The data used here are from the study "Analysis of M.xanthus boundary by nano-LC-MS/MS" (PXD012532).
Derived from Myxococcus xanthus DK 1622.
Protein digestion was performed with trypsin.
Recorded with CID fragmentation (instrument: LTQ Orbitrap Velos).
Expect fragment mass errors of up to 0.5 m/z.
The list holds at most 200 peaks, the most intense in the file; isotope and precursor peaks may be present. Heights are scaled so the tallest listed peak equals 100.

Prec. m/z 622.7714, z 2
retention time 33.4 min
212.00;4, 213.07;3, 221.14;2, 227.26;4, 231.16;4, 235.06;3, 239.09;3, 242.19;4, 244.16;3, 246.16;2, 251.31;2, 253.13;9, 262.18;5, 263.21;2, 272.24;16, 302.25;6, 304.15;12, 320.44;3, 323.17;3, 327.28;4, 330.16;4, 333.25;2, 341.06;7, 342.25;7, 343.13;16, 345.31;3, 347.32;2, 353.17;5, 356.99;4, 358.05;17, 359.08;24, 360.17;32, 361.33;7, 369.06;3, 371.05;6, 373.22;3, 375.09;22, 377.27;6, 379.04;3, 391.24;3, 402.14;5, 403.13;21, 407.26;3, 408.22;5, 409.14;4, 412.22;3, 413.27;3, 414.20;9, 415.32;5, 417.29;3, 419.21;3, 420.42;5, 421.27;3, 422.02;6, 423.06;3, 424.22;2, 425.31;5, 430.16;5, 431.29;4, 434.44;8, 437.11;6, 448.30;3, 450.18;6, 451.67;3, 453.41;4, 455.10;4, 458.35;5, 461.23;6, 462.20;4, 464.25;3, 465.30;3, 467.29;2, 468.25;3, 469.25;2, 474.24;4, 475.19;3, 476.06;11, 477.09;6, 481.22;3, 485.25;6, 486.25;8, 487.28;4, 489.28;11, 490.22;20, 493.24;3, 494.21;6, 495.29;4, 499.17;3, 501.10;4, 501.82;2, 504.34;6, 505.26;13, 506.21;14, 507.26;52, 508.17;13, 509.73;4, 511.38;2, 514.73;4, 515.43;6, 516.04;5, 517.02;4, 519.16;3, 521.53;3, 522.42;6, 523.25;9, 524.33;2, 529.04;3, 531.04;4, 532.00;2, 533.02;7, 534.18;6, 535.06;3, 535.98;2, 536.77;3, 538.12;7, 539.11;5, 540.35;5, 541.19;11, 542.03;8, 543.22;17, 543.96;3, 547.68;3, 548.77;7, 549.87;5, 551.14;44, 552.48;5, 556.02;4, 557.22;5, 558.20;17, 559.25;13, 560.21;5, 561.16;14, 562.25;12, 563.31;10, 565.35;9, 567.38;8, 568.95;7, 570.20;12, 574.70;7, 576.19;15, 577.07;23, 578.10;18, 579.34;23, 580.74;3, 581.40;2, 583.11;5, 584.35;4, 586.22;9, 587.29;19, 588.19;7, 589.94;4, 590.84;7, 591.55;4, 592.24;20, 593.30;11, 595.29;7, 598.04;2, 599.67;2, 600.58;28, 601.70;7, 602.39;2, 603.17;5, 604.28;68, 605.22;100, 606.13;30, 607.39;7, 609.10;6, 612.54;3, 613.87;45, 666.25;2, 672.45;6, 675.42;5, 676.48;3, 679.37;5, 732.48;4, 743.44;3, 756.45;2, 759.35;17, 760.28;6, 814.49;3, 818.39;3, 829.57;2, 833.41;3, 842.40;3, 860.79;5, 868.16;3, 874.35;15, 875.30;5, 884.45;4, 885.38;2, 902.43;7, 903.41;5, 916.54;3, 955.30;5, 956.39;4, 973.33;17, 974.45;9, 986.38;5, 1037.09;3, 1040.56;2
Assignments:
mz,ion
272.24,y(2) +PR
343.13,y(3) +A
414.20,y(4) +A
543.22,y(5) +E
759.35,y(7) +SE
874.35,y(8) +D
551.14,y(10)++ +PE
579.34,y(11)++ +G
486.25,b(5)
973.33,b(10)
955.30,b(10)-H2O
613.87,prec-H2O++
487.28,b(5) iso1
760.28,y(7) iso1
875.30,y(8) iso1
956.39,b(10)-H2O iso1
974.45,b(10) iso1
Match: SGPEDSEEAAPR
ID confidence: 99%
Modifications: none
Calculated mass: 1243.5317 Da
Matched intensity: 16%
Source protein: TonB-dependent receptor (MXAN_6579, Q1CY23)
Location: 463-474
Species: Myxococcus xanthus
Measured neutral mass: 1243.528 Da
Order not shown by the fragments: P3-E4, S6-E7, P11-R12